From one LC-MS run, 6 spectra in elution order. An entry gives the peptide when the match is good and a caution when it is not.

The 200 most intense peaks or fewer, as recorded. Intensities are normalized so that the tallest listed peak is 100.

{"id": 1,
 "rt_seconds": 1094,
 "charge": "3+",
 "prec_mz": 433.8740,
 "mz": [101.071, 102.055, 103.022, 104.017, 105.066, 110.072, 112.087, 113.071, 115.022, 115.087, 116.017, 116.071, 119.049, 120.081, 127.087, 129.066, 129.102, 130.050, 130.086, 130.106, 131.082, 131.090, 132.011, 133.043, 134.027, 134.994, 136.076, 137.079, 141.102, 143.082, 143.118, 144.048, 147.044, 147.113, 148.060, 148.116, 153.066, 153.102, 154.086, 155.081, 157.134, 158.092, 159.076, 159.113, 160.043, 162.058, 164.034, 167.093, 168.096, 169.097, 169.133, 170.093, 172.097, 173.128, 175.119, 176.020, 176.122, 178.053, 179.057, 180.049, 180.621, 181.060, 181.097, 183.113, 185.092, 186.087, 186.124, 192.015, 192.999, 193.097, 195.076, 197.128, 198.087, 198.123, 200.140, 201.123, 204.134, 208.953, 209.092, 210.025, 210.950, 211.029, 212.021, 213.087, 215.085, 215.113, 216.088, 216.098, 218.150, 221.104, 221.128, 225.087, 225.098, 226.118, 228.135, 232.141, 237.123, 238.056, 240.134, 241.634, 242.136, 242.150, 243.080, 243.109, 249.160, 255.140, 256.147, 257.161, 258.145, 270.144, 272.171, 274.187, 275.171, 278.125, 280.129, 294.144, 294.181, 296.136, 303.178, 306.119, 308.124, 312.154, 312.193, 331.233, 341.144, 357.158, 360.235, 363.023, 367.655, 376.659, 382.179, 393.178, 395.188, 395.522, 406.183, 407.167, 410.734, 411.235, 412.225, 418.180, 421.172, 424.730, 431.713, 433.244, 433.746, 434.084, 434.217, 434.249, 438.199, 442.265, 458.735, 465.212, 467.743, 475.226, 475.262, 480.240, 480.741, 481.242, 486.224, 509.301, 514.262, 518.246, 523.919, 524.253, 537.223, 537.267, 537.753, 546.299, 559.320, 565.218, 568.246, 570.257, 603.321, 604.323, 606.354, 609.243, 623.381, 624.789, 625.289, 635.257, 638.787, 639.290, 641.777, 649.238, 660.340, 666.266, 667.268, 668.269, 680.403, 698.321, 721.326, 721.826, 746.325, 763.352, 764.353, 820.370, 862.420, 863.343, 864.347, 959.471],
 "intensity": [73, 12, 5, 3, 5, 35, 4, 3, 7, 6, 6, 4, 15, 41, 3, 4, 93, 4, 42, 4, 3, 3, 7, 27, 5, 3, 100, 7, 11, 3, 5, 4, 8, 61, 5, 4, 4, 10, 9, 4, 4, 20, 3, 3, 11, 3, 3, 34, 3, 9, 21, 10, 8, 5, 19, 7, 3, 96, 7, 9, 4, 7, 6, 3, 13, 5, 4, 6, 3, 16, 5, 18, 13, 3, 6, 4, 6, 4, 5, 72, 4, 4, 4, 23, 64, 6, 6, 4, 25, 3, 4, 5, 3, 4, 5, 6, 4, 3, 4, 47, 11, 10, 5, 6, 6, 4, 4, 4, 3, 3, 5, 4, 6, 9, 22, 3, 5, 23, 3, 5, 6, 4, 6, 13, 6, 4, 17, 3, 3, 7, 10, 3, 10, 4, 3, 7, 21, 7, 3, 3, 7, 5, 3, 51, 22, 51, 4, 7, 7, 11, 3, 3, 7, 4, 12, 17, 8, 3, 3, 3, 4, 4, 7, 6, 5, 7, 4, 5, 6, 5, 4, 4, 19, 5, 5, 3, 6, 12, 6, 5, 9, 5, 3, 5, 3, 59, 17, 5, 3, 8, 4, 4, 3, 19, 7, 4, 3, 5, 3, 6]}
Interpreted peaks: 129.102 = y1-H2O; 101.071 = a1; 147.113 = y1; 130.086 = y1-NH3; 133.043 = imm(C(cam)); 763.352 = y7; 603.321 = y6; 480.240 = y9++; 360.235 = y3; 475.262 = y4; 382.179 = y7++; 480.741 = y9++ isotope; 438.199 = b4; 764.353 = y7 isotope; 537.267 = b5; 959.471 = y9; 341.144 = b3; 604.323 = y6 isotope; 546.299 = y5; 226.118 = b2; 130.106 = y1-H2O isotope; 180.621 = y3++; 129.066 = b1; 148.116 = y1 isotope; 568.246 = b11-H2O++; 112.087 = imm(R-NH3); 537.753 = y10++; 481.242 = y9++ 2nd isotope; 431.713 = y8++; 746.325 = y7-NH3; 131.090 = y1-NH3 isotope; 198.123 = a2; 862.420 = y8
Ranked matches:
1. [Carbamidomethyl]-APDPVC[Carbamidomethyl]GADGRK (confidence 60%)
2. APD[Carbamidomethyl]PVC[Carbamidomethyl]GADGRK (confidence 15%)
The doubt is over which residue is modified.

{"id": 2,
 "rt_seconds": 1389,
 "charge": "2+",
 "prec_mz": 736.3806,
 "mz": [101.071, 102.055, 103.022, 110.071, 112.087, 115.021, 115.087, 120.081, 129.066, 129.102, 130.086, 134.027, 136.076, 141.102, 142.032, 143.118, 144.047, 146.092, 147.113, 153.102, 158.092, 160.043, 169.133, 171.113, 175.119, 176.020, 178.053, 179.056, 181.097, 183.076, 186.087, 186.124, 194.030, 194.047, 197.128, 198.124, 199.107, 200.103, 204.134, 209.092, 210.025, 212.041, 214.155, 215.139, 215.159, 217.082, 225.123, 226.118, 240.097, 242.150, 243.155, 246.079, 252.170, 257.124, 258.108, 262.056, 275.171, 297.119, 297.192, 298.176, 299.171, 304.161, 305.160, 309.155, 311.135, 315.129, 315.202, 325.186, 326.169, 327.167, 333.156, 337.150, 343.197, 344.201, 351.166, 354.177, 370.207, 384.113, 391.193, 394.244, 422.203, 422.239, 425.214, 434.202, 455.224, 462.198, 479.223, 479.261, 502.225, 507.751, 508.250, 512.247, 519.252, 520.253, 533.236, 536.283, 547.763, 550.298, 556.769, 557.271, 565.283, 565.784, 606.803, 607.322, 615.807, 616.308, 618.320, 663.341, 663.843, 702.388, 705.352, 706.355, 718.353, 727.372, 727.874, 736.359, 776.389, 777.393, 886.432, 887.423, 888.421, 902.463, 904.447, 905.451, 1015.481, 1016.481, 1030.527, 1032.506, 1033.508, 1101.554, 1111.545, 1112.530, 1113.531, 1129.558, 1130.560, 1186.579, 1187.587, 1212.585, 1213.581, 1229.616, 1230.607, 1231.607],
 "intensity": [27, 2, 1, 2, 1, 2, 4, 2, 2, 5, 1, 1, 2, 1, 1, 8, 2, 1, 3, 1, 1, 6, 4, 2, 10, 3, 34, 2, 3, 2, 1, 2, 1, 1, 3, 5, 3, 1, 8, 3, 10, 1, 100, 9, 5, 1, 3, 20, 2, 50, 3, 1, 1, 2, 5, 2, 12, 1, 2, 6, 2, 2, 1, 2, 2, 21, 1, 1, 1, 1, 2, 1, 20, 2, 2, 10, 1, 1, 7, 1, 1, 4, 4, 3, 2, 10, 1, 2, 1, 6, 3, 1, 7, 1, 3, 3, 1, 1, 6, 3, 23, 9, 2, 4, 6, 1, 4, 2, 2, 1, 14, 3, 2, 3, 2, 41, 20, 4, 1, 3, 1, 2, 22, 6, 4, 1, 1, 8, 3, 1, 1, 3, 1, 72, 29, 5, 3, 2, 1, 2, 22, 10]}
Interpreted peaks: 214.155 = a2; 1129.558 = y10; 242.150 = b2; 1130.560 = y10 isotope; 101.071 = a1; 565.283 = y10++; 904.447 = y8; 1230.607 = y11; 776.389 = y7; 343.197 = b3; 226.118 = internal PQ; 705.352 = y6; 1231.607 = y11 isotope; 354.177 = internal PQQ; 175.119 = y1; 215.139 = internal LT; 565.784 = y10++ isotope; 1032.506 = y9; 519.252 = y4; 391.193 = y3; 556.769 = y10-NH3++; 905.451 = y8 isotope; 615.807 = y11++; 507.751 = y9-H2O++; 215.159 = a2 isotope; 198.124 = internal PQ-CO; 422.239 = b4-H2O; 425.214 = internal PQQA; 777.393 = y7 isotope; 1015.481 = y9-NH3; 618.320 = y5; 706.355 = y6 isotope; 727.372 = precursor-H2O++; 181.097 = internal TP-H2O; 1033.508 = y9 isotope; 887.423 = y8-NH3; 243.155 = b2 isotope; 508.250 = y9-H2O++ isotope; 199.107 = internal TP; 1112.530 = y10-NH3; 557.271 = y10-NH3++ isotope; 197.128 = internal LT-H2O; 171.113 = internal TP-CO; 304.161 = y2; 727.874 = precursor-H2O++ isotope; 344.201 = b3 isotope; 309.155 = internal TPQ-H2O; 1212.585 = y11-H2O; 455.224 = internal TPQQ; 663.341 = y12-H2O++; 663.843 = y12-H2O++ isotope; 606.803 = y11-H2O++; 257.124 = internal QQ; 102.055 = imm(E); 129.066 = b1; 327.167 = internal TPQ; 1113.531 = y10-NH3 isotope; 1111.545 = y10-H2O; 1213.581 = y11-H2O isotope; 616.308 = y11++ isotope; 888.421 = y8-NH3 isotope; 886.432 = y8-H2O; 112.087 = imm(R-NH3); 512.247 = internal PQQAS; 325.186 = b3-H2O; 502.225 = y4-NH3; 200.103 = internal QA; 520.253 = y4 isotope; 550.298 = b5-H2O; 217.082 = internal SE; 315.202 = a3; 1016.481 = y9-NH3 isotope; 158.092 = y1-NH3
Ranked matches:
1. [Carbamidomethyl]-ALTPQQASVQSER (confidence 85%)

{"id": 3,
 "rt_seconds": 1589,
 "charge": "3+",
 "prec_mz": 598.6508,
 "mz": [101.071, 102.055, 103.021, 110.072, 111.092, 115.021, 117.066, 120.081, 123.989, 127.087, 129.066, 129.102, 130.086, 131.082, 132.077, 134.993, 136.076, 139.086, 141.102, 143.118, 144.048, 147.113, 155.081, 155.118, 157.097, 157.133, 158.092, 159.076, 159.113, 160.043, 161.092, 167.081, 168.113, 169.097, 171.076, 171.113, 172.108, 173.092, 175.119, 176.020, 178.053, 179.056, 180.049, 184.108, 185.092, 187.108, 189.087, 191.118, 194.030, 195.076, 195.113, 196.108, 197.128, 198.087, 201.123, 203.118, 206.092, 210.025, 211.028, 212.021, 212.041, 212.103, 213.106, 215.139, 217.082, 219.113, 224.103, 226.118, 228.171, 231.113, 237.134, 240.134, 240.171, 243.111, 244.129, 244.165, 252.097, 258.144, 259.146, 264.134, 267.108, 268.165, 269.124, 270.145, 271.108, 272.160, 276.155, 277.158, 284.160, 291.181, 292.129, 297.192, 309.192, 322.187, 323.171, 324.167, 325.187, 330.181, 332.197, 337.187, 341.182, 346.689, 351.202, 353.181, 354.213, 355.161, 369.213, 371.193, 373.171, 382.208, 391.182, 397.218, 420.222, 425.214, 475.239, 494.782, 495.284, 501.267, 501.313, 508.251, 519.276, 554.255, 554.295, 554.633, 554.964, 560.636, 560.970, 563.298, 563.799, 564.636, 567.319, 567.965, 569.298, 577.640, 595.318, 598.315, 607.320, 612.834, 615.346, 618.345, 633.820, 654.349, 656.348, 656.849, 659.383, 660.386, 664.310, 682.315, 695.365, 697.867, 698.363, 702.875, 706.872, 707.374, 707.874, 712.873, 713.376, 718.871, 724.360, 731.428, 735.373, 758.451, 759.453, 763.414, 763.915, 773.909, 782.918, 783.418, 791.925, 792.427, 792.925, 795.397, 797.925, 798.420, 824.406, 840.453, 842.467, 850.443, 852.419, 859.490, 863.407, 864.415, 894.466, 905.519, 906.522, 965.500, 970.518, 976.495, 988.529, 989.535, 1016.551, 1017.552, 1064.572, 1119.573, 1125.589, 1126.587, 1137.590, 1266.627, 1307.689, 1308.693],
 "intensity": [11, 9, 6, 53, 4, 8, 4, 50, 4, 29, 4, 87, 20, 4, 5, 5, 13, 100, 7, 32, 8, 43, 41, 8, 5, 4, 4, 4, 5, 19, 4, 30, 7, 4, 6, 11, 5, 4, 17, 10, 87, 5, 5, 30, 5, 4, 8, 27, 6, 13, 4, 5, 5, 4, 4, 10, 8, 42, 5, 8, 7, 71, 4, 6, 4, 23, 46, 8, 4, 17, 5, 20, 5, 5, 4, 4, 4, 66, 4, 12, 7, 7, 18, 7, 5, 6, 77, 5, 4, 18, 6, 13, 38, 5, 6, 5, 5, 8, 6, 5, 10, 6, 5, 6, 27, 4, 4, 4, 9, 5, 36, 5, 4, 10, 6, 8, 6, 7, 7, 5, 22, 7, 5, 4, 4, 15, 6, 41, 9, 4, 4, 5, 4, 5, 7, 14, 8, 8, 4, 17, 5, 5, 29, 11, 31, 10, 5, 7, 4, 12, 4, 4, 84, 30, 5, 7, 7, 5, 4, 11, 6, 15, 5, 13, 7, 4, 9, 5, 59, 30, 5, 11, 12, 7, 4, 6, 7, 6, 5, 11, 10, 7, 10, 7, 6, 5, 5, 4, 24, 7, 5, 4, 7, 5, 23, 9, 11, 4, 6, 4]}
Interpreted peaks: 129.102 = y1-H2O; 706.872 = y12++; 276.155 = y2; 212.103 = b2; 258.144 = y2-H2O; 791.925 = y14++; 110.072 = imm(H); 147.113 = y1; 563.298 = y9++; 391.182 = y3; 792.427 = y14++ isotope; 707.374 = y12++ isotope; 184.108 = a2; 656.348 = y11++; 354.213 = a4; 988.529 = y8; 1125.589 = y9; 519.276 = y4; 130.086 = y1-NH3; 269.124 = b3; 618.345 = y5; 560.636 = y15+++; 763.414 = y13++; 697.867 = y12-H2O++; 101.071 = imm(Q); 731.428 = y6; 859.490 = y7; 656.849 = y11++ isotope; 425.214 = internal TSVH; 563.799 = y9++ isotope; 373.171 = y3-H2O; 1126.587 = y9 isotope; 782.918 = y14-H2O++; 102.055 = imm(E); 612.834 = y10++; 763.915 = y13++ isotope; 989.535 = y8 isotope; 501.267 = y4-H2O; 842.467 = y7-NH3; 268.165 = internal PGI; 560.970 = y15+++ isotope; 840.453 = y15++; 353.181 = internal EQL-H2O; 272.160 = internal GIT; 970.518 = y8-H2O; 707.874 = y12++ 2nd isotope; 554.295 = y9-H2O++; 783.418 = y14-H2O++ isotope; 382.208 = b4; 324.167 = internal SVH; 277.158 = y2 isotope; 792.925 = y14++ 2nd isotope; 508.251 = internal HEQL; 369.213 = internal PGIT; 698.363 = y12-H2O++ isotope; 259.146 = y2-H2O isotope; 371.193 = internal EQL; 213.106 = b2 isotope
Ranked matches:
1. [Carbamidomethyl]-GPGITSVHEQLVKDEK (confidence 50%)

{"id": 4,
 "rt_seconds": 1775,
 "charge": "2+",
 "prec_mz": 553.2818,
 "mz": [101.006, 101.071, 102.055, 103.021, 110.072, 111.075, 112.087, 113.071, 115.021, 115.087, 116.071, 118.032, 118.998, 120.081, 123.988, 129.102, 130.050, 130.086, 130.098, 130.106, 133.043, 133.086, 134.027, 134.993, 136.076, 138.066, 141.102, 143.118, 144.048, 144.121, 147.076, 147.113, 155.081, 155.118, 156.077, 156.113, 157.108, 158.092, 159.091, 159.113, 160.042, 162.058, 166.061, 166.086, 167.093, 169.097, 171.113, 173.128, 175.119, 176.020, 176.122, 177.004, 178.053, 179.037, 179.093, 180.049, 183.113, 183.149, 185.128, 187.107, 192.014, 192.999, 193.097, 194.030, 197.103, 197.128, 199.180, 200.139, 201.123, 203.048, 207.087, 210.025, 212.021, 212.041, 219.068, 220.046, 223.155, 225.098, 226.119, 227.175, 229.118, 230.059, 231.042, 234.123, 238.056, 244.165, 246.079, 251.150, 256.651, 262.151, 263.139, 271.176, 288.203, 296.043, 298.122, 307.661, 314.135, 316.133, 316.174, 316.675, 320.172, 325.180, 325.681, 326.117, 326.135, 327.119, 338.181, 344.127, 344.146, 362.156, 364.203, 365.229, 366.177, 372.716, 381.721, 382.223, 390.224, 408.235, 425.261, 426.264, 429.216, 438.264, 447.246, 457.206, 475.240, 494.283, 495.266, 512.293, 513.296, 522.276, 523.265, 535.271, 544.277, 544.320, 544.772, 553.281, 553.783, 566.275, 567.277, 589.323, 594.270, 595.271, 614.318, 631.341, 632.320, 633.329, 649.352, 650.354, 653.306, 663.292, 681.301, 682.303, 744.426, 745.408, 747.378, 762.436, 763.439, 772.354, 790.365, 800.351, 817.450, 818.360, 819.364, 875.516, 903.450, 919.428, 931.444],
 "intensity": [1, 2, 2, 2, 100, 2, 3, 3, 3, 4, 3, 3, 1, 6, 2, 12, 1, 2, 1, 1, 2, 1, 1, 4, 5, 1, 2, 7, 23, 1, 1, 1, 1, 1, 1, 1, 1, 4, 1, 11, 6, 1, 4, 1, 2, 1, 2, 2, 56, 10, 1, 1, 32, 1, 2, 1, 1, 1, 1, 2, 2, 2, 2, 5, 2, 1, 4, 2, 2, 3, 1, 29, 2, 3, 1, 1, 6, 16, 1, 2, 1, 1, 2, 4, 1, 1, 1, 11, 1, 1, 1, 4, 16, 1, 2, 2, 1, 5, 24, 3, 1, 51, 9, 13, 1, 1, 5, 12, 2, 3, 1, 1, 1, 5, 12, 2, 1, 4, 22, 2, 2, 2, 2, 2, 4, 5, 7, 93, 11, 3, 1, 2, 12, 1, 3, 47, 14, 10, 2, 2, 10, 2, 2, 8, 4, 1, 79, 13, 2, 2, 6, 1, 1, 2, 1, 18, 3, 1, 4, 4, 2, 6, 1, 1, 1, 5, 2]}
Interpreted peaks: 110.072 = imm(H); 512.293 = y4; 649.352 = y5; 175.119 = y1; 325.180 = y5++; 553.281 = precursor++; 316.174 = y5-H2O++; 425.261 = y3; 762.436 = y6; 225.098 = internal HS; 288.203 = y2; 553.783 = precursor++ isotope; 326.117 = b3-H2O; 650.354 = y5 isotope; 381.721 = y6++; 344.127 = b3; 544.277 = precursor-H2O++; 251.150 = internal LH; 513.296 = y4 isotope; 566.275 = a5; 594.270 = b5; 325.681 = y5++ isotope; 631.341 = y5-H2O; 495.266 = y4-NH3; 681.301 = b6; 223.155 = internal LH-CO; 818.360 = b7; 372.716 = y6-H2O++; 338.181 = internal LHS; 316.133 = a3; 494.283 = y4-H2O; 199.180 = internal LL-CO; 158.092 = y1-NH3; 790.365 = a7; 408.235 = y3-NH3; 632.320 = y5-NH3; 271.176 = y2-NH3; 800.351 = b7-H2O; 475.240 = internal LHSH; 763.439 = y6 isotope; 316.675 = y5-H2O++ isotope; 112.087 = imm(R-NH3); 362.156 = internal HSH; 203.048 = a2; 111.075 = imm(H) isotope; 438.264 = y7++; 382.223 = y6++ isotope; 663.292 = b6-H2O; 201.123 = internal SL; 429.216 = a4; 595.271 = b5 isotope; 567.277 = a5 isotope; 457.206 = b4; 231.042 = b2; 426.264 = y3 isotope; 931.444 = b8; 745.408 = y6-NH3; 653.306 = a6; 344.146 = internal HSH-H2O; 197.103 = internal HS-CO; 173.128 = internal SL-CO; 227.175 = internal LL; 320.172 = internal LHS-H2O; 327.119 = b3-H2O isotope; 176.122 = y1 isotope; 903.450 = a8; 157.108 = y1-H2O; 819.364 = b7 isotope; 256.651 = y4++; 875.516 = y7; 682.303 = b6 isotope; 633.329 = y5-NH3 isotope; 744.426 = y6-H2O; 183.113 = internal SL-H2O; 207.087 = internal HS-H2O
Ranked matches:
1. C[Pyro-carbamidomethyl]SLLHSHIR (confidence 75%)

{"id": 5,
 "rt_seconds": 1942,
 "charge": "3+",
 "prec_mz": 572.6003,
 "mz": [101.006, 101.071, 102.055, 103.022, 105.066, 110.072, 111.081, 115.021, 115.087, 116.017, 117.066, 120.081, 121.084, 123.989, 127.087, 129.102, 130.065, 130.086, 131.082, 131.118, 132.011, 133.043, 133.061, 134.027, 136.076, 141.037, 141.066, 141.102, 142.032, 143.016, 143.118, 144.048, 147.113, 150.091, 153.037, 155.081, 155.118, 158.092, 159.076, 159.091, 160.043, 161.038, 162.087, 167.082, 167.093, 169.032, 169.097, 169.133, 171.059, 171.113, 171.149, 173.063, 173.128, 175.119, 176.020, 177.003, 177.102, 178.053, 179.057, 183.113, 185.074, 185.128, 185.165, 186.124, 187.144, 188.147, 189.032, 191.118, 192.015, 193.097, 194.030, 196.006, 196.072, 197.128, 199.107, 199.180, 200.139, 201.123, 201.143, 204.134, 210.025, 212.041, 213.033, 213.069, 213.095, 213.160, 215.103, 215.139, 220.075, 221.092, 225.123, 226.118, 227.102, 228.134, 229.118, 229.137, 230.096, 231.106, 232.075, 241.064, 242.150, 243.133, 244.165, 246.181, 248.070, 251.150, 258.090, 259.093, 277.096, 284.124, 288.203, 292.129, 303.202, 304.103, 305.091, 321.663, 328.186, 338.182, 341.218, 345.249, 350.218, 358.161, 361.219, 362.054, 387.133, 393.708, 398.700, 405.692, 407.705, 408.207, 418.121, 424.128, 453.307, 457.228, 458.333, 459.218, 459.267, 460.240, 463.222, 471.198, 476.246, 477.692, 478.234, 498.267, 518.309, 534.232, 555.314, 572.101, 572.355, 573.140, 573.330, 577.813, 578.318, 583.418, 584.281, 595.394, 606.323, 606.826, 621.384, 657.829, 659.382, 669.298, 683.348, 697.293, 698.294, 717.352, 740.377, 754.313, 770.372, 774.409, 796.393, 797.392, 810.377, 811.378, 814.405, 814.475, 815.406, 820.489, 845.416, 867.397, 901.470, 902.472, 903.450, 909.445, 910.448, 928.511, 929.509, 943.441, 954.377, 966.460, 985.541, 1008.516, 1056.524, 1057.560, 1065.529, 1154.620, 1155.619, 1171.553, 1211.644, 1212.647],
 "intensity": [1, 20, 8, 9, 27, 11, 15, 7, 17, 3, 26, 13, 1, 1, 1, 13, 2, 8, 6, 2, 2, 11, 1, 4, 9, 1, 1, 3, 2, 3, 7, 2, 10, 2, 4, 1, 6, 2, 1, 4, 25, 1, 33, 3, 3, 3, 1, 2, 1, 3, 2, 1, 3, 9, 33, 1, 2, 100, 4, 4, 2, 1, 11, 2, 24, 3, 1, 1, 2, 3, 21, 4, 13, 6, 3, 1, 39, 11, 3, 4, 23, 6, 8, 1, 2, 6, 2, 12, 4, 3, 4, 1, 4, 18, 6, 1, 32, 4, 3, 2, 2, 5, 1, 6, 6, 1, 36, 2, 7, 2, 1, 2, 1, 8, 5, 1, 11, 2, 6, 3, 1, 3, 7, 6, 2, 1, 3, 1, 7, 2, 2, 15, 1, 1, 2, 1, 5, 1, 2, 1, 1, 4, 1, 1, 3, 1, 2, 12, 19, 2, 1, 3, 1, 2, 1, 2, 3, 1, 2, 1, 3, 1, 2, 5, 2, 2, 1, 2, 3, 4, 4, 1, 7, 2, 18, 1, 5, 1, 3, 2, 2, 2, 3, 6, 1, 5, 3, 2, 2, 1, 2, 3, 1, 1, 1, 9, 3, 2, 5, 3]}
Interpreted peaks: 117.066 = a1; 129.102 = y1-H2O; 120.081 = imm(F); 133.043 = imm(C(cam)); 110.072 = imm(H); 147.113 = y1; 1154.620 = y10; 102.055 = imm(E); 130.086 = y1-NH3; 277.096 = a2; 246.181 = y2; 305.091 = b2; 1155.619 = y10 isotope; 577.813 = y10++; 345.249 = y3; 173.128 = y3++; 595.394 = y5; 458.333 = y4; 657.829 = y11++; 1057.560 = y9; 578.318 = y10++ isotope; 121.084 = imm(F) isotope
Ranked matches:
1. [Carbamidomethyl]-SC[Carbamidomethyl]PC[Carbamidomethyl]PEGFEHIVVK (confidence 30%)

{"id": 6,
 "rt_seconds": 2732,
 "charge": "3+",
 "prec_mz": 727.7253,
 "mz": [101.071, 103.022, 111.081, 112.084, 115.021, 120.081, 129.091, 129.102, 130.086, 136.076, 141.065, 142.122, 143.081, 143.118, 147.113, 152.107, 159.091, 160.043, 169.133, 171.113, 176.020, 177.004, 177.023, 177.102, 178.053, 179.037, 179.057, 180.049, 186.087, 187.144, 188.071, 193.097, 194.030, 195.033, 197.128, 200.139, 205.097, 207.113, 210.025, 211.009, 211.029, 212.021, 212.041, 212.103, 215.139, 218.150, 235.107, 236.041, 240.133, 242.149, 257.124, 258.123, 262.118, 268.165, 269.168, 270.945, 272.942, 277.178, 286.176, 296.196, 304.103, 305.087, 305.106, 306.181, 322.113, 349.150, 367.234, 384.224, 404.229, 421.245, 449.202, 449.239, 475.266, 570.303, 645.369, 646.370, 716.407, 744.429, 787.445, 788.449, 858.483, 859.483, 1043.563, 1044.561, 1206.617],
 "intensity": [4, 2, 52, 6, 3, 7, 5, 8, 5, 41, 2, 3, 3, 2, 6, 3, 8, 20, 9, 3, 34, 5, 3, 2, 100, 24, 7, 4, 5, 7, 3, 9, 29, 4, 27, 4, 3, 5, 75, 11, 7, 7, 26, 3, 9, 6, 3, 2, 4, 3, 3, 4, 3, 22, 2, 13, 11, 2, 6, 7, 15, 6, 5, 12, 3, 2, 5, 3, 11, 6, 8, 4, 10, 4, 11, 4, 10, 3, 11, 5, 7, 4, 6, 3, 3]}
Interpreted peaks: 136.076 = imm(Y); 197.128 = b2-H2O; 268.165 = b3-H2O; 787.445 = y8; 404.229 = y3; 716.407 = y7; 475.266 = y4; 215.139 = b2; 129.102 = y1-H2O; 159.091 = imm(W); 858.483 = y9; 296.196 = internal PVV; 187.144 = a2; 147.113 = y1; 421.245 = a4; 218.150 = y2; 1043.563 = y11; 286.176 = b3; 788.449 = y8 isotope; 367.234 = internal PVVA; 130.086 = y1-NH3; 449.239 = b4; 101.071 = imm(Q); 200.139 = y2-H2O; 859.483 = y9 isotope; 1044.561 = y11 isotope; 242.149 = internal AGL; 257.124 = internal GQA; 744.429 = b7; 1206.617 = y12; 269.168 = b3-H2O isotope; 349.150 = internal YGQ
Ranked matches:
1. LTAYPVVASAYGQAAAGLAWAK picked at isotope +2 (confidence 99%)

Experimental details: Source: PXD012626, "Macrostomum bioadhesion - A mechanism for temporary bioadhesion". Origin (species): Macrostomum lignano. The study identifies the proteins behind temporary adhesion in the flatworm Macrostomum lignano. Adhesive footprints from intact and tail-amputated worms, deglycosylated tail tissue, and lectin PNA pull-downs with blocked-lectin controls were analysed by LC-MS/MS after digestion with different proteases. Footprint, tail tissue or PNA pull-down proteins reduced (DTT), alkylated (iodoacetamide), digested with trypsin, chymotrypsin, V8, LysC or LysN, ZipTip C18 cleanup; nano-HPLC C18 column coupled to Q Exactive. Digested with trypsin. MS instrument: Q Exactive | fragmentation: HCD.